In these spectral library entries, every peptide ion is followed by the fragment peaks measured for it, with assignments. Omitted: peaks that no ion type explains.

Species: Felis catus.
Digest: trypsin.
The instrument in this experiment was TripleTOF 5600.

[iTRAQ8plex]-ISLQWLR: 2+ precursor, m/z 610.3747
<pre>
moz=158.093, intensity=4, ann=y1-NH3
moz=159.092, intensity=14, ann=imm(W)
moz=175.119, intensity=21, ann=y1
moz=390.299, intensity=5, ann=a1
moz=418.293, intensity=19, ann=b1
moz=457.254, intensity=7, ann=y3-NH3
moz=746.465, intensity=14, ann=b4
moz=802.457, intensity=42, ann=y6
moz=915.521, intensity=10, ann=b5-NH3
moz=1219.747, intensity=100, ann=p
</pre>
How sure: fairly high, 95%